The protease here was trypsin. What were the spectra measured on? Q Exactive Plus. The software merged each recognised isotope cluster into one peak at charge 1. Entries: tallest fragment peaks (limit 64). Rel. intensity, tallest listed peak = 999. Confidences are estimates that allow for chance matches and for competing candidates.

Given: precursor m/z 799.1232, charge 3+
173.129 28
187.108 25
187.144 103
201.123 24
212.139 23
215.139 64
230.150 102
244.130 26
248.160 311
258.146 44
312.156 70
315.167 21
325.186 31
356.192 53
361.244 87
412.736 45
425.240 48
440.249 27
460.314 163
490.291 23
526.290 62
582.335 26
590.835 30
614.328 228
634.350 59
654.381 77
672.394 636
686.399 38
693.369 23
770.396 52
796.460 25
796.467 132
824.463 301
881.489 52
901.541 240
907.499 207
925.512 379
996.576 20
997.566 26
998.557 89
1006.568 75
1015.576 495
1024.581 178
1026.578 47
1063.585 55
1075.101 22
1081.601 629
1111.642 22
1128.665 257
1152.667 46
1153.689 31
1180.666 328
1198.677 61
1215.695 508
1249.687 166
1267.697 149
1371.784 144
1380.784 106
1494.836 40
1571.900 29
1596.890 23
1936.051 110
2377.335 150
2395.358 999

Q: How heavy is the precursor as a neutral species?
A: Take the m/z, subtract 1.00728, multiply what remains by 3, and you get 2394.348 Da.

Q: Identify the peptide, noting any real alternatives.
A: TLERNPITVGVSLNTKPDVLTK, 0.99

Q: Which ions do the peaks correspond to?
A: internal TV-CO = 173.13; internal VS = 187.11; a2 = 187.14; internal TV = 201.12; b2 = 215.14; y2-H2O = 230.15; internal GVS = 244.13; y2 = 248.16; internal TVG = 258.15; internal PDV = 312.16; internal SLN = 315.17; internal NPI = 325.19; b6 2+ = 356.19; y3 = 361.24; b7 2+ = 412.74; internal PDVL = 425.24; internal KPDV = 440.25; y4 = 460.31; internal PDVLT = 526.29; b11 2+ = 590.84; b5 = 614.33; b12 2+ = 634.35; y6-H2O = 654.38; y6 = 672.39; y13 2+ = 686.40; b6-H2O = 693.37; a7 = 796.47; b7 = 824.46; y8 = 901.54; b8-H2O = 907.50; b8 = 925.51; y9-H2O = 997.57; y9-NH3 = 998.56; b9-H2O = 1006.57; y9 = 1015.58; b9 = 1024.58; b10-H2O = 1063.59; b10 = 1081.60; y10-NH3 = 1111.64; y10 = 1128.67; a11 = 1152.67; b11 = 1180.67; y11-NH3 = 1198.68; y11 = 1215.70; b12-H2O = 1249.69; b12 = 1267.70; y13 = 1371.78; b13 = 1380.78; b14 = 1494.84; y15 = 1571.90; b18 = 1936.05; p = 2395.36